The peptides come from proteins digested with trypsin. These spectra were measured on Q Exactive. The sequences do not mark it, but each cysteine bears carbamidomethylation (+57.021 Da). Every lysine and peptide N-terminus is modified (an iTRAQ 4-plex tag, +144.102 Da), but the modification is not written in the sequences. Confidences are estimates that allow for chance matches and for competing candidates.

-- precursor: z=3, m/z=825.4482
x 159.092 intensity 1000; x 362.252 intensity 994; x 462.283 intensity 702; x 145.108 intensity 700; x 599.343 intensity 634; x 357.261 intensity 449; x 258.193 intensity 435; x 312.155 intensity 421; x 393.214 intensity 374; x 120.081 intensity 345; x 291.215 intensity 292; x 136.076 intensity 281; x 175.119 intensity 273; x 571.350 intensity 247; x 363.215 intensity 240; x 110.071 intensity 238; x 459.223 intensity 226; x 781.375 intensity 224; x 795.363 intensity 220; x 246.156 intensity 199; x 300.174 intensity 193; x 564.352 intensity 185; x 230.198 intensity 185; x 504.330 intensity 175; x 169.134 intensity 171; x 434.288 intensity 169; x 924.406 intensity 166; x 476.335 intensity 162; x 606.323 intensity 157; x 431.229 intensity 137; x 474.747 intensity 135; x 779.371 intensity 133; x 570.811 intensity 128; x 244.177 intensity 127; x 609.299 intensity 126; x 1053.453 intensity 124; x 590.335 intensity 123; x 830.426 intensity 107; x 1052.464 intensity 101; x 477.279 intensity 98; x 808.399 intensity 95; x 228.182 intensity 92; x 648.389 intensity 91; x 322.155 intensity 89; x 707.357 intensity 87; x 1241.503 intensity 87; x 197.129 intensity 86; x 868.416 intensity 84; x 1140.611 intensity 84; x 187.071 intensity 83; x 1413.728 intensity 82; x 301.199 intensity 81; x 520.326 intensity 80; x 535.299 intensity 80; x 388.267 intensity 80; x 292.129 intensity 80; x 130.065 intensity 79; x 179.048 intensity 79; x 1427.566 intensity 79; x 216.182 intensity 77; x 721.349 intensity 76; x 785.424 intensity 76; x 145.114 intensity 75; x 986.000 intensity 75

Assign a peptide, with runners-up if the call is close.
1. IVFPVDFVTGDKFDEN[Deamidated]AK - 99%

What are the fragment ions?
120.08 [immonium F], 145.11 [whole tag], 230.20 [a1], 258.19 [b1], 291.22 [y1], 312.16 [int. PVD], 357.26 [b2], 362.25 [y2], 459.22 [int. FPVD], 476.34 [a3], 477.28 [y3], 504.33 [b3], 535.30 [int. DKF], 570.81 [y7²⁺], 606.32 [y4], 707.36 [y10²⁺], 721.35 [y5], 830.43 [y12²⁺], 868.42 [y6], 986.00 [y15²⁺], 1140.61 [y7]

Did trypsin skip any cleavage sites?
Uncut after K12; total 1.

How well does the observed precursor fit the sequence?
The expected m/z is 825.4441, making the error +4.9 ppm.